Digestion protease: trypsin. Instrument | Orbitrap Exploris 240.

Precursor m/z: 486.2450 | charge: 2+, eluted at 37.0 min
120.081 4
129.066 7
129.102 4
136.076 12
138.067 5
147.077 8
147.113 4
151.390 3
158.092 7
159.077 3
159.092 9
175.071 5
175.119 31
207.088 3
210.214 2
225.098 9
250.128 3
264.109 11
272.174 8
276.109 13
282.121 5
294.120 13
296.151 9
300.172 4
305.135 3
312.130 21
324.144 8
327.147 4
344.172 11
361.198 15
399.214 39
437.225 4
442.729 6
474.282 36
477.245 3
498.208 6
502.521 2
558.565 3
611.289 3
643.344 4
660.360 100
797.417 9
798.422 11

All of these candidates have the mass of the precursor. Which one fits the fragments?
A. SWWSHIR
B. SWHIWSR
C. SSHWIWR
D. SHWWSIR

It's C: SSHWIWR.

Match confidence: very strong, 99%
Interpreted peaks:
* 147.077 = a2
* 158.092 = y1-NH3
* 159.092 = imm(W)
* 175.071 = b2
* 175.119 = y1
* 207.088 = int(SH-H2O)
* 225.098 = int(SH)
* 272.174 = int(WI-CO)
* 294.120 = b3-H2O
* 296.151 = int(HW-CO)
* 300.172 = int(WI)
* 312.130 = b3
* 324.144 = int(HW)
* 344.172 = y2-NH3
* 361.198 = y2
* 399.214 = y5^2
* 442.729 = y6^2
* 474.282 = y3
* 477.245 = prec-H2O^2
* 498.208 = b4
* 611.289 = b5
* 660.360 = y4
* 797.417 = y5